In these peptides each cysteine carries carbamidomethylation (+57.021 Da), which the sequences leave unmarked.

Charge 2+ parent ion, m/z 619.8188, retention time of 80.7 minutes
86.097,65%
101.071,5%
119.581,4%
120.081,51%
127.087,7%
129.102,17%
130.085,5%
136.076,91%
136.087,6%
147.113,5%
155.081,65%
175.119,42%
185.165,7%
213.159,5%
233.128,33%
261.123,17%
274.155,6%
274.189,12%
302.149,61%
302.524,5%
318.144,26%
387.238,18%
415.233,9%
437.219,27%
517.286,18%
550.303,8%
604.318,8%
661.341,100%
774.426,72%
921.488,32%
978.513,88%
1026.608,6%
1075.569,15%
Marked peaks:
175.119  y1
274.189  y2
517.286  y4
604.318  y5
661.341  y6
774.426  y7
921.488  y8
978.513  y9
1075.569  y10
261.123  b2
318.144  b3
233.128  a2
127.087  PG-CO internal
155.081  PG internal
302.149  PGF internal
415.233  PGFL internal
86.097  imm(L/I)
120.081  imm(F)
136.076  imm(Y)
Match: YPGFLGSGWVR, high, 99%
Modified residues: none
Calculated monoisotopic mass: 1237.6244 Da
Mass error: -1.1 ppm
Explained intensity: 87%
Bond coverage: 9 of 10
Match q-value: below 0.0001
Neutral mass: 1237.623 Da

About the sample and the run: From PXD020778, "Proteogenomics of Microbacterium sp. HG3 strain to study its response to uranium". Source organism: Microbacterium sp. The proteins were cleaved with trypsin. Recorded on Q Exactive HF.